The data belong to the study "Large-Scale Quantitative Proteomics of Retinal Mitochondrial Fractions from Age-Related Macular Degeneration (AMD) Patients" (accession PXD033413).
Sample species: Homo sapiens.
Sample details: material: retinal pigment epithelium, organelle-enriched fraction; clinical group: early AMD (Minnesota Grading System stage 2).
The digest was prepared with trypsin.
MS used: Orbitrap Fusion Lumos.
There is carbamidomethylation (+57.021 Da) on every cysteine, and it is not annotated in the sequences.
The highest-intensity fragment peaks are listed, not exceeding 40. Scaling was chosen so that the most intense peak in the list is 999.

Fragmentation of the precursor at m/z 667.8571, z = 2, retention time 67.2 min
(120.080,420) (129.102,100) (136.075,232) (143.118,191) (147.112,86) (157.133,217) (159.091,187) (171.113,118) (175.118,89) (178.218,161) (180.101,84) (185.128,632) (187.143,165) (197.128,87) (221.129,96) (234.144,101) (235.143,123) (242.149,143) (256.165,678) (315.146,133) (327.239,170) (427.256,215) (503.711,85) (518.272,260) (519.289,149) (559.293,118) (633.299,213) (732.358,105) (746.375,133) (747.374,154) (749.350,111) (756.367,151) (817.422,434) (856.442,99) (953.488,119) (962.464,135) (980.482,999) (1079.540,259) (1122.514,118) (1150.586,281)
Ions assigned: imm(F) (120.080), y1-H2O (129.102), imm(Y) (136.075), AV-CO internal (143.118), y1 (147.112), a2 (157.133), AV internal (171.113), b2 (185.128), y2 (234.144), AAV internal (242.149), b3 (256.165), y4 (518.272), y5 (633.299), y6 (746.375), y7 (817.422), y8-H2O (962.464), y8 (980.482), y9 (1079.540), y10 (1150.586)
Call: LAAVYALDHFSK (secure, 99%)
PTMs: none | Chemical formula: C63H95N15O17 | Calculated mass: 1333.7030 Da | Precursor error: -2.5 ppm | Taxon: Homo sapiens | Precursor neutral mass: 1333.700 Da | Residues whose order the peaks leave open: L1-A2, H9-F10